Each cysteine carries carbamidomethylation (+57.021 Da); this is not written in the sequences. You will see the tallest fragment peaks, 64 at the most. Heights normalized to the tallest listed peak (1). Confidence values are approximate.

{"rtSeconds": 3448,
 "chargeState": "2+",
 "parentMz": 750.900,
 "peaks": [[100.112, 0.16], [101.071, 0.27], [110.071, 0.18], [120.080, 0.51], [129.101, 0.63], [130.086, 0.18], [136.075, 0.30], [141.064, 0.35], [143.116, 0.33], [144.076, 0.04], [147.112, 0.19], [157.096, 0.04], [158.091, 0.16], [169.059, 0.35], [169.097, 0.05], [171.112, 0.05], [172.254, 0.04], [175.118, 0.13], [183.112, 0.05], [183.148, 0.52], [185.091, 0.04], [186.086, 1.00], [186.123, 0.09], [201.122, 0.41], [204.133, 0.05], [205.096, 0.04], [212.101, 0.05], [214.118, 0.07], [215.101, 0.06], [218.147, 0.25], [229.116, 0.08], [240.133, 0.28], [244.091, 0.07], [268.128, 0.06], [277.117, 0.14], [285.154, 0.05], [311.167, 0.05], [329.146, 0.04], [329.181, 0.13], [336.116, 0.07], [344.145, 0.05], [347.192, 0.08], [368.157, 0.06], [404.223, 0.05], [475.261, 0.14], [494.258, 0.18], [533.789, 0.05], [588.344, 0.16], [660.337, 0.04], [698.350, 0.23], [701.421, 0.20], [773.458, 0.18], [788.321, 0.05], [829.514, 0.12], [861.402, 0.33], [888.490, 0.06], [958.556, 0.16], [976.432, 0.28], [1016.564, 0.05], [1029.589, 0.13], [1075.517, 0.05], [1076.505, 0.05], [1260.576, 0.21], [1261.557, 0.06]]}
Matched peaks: 175.118 [y(1)+], 404.223 [y(4)+], 475.261 [y(5)+], 588.344 [y(6)+], 701.421 [y(7)+], 829.514 [y(8)+], 958.556 [y(9)+], 1029.589 [y(10)+], 229.116 [b(2)+], 344.145 [b(3)+], 158.091 [y(1)-NH3+], 201.122 [a(2)+], 101.071 [imm(Q)]
Leading candidate: DLDQAEKIIAGTAR - near certain
Modified residues: none
Elemental formula: C63H109N19O23
Explained intensity: 20%
Cleavages seen: 10 of 13
Organism: Streptomyces coelicolor
Observed mass: 1499.785 Da
Termini: one end was not made by the enzyme
Order taken from the database: D1-L2, G11-A13

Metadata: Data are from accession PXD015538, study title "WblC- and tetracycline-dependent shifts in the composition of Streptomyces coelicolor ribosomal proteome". Source species: Streptomyces coelicolor A3(2). The study tests whether the antibiotic-responsive transcription factor WblC (WhiB7) changes the protein composition of ribosomes during tetracycline stress in Streptomyces coelicolor. 70S ribosome fractions from untreated wild type, tetracycline-treated wild type and tetracycline-treated ΔwblC cells were compared by label-free quantitative proteomics. Peptides were generated by digestion with trypsin. Instrument: Q Exactive (fragmentation by HCD).